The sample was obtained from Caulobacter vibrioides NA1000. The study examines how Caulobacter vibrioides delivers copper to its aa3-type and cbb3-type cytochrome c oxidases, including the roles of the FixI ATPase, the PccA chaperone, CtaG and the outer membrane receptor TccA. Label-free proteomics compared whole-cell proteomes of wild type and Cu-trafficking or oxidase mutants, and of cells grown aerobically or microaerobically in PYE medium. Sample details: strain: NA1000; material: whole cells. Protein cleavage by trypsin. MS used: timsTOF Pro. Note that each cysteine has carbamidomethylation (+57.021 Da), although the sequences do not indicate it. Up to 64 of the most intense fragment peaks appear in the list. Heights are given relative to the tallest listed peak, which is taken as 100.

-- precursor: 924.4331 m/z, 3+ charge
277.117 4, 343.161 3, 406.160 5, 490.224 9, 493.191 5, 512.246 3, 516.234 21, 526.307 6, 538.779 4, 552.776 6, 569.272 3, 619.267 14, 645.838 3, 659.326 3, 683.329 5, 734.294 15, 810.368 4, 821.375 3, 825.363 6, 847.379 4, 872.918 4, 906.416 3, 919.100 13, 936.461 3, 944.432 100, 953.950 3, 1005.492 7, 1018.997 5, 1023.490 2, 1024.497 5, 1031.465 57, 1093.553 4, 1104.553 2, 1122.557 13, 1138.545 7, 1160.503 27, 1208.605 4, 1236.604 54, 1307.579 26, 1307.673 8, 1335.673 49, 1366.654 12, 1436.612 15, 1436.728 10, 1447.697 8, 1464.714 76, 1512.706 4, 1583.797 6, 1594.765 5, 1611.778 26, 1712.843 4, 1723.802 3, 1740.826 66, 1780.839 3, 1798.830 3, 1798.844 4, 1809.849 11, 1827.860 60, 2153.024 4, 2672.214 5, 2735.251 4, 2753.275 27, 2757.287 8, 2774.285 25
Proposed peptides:
#1 VPVMVGHSESVNVEFESPLDEDEAR [0.99]
Chemical formula: C118H183N31O44S
Monoisotopic mass: 2770.2756 Da
Precursor mass error: +0.7 ppm
Matched intensity: 83%
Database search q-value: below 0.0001
Species: Caulobacter vibrioides
Order not fixed by the main ion series: P2-V5, G6-E9, D22-R25
Fragment assignments:
277.117	internal EF
343.161	internal NVE
406.160	internal EFE
490.224	y4
493.191	internal EFES
512.246	b10 2+
516.234	y9 2+
526.307	b5
552.776	b11-H2O 2+
619.267	y5
659.326	b13-H2O 2+
734.294	y6
825.363	y14 2+
847.379	y7
936.461	b9
944.432	y8
953.950	b18-H2O 2+
1005.492	b10-H2O
1023.490	b10
1031.465	y9
1104.553	b11-H2O
1122.557	b11
1160.503	y10
1208.605	a12
1236.604	b12
1307.579	y11
1307.673	a13
1335.673	b13
1436.612	y12
1436.728	a14
1447.697	b14-NH3
1464.714	b14
1583.797	a15
1594.765	b15-NH3
1611.778	b15
1723.802	b16-NH3
1740.826	b16
1809.849	b17-H2O
1827.860	b17
2153.024	b20
2672.214	y24